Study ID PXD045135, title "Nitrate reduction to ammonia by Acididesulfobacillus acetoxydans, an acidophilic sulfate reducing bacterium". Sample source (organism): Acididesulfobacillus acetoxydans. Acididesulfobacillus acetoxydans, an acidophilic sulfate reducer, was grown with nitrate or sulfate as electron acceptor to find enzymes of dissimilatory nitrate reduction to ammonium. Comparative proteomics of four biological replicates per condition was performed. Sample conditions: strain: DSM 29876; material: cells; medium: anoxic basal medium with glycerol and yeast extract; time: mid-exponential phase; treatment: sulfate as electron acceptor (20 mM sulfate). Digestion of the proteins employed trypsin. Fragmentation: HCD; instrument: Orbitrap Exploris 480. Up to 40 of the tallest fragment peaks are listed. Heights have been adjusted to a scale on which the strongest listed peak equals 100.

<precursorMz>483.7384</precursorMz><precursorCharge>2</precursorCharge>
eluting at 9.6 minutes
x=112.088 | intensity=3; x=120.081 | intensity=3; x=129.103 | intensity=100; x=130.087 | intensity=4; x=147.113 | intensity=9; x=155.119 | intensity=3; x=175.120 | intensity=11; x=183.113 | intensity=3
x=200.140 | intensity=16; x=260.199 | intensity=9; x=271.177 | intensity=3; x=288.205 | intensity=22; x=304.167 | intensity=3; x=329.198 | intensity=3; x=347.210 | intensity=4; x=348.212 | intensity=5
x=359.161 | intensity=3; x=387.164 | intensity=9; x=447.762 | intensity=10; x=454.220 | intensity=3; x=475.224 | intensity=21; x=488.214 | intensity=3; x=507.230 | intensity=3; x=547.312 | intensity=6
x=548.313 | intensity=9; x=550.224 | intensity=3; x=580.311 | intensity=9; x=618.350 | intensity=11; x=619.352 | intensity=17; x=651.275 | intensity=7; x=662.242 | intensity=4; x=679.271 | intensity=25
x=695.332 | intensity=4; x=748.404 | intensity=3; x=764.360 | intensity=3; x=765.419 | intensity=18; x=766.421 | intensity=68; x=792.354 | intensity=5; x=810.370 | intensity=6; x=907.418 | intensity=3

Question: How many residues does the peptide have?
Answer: A total of 7 residues.

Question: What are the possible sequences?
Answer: RDDYELR, almost certain

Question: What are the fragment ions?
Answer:
y(1)	175.120
y(2)	288.205
y(4)	580.311
y(5)	695.332
y(6)	810.370
b(3)	387.164
b(4)	550.224
b(5)	679.271
b(6)	792.354
y(2)-NH3	271.177
b(5)-NH3	662.242
a(5)	651.275
a(6)	764.360
p-NH3²⁺	475.224
immonium R-NH3	112.088
Probable second peptide in the scan: AKFAGTEIK (2+, m/z 482.78): y(1) 147.113, b(2) 200.140, y(2) 260.199, b(3) 347.210, y(5) 547.312, y(6) 618.350, y(7) 765.419